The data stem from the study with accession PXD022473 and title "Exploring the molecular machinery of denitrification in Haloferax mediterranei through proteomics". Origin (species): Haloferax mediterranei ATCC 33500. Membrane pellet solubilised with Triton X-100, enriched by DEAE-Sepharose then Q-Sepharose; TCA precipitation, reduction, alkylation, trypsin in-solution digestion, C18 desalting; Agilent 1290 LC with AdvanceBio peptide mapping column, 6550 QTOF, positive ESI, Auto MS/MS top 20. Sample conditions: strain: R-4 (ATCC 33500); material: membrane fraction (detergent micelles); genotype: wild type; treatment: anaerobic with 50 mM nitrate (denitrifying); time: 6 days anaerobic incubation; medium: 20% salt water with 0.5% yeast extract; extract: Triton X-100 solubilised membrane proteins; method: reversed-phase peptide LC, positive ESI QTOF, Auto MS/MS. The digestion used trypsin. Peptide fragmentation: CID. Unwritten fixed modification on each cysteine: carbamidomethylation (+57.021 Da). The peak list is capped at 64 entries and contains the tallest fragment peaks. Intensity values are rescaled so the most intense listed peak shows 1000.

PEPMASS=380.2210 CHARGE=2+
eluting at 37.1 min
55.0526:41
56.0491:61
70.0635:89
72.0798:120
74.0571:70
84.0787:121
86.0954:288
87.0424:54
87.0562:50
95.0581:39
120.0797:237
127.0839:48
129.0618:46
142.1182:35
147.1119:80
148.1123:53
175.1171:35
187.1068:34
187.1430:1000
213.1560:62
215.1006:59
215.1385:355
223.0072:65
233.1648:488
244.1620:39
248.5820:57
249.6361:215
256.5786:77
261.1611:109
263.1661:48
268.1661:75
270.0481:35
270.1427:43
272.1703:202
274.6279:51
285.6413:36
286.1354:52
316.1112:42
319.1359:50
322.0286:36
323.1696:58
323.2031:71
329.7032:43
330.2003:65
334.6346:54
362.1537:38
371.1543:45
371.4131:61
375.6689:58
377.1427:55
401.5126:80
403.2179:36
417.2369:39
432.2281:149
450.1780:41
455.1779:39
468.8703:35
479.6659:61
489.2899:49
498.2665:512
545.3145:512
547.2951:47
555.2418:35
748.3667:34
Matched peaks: y1 (147.11), y4 (432.23), y5 (545.31), y6 2+ (329.70), b2 (215.14), a2 (187.14), internal IGP (268.17), imm(P) (70.06), imm(L/I) (86.10)
Possible identities:
#1 TIIGPMK [moderate]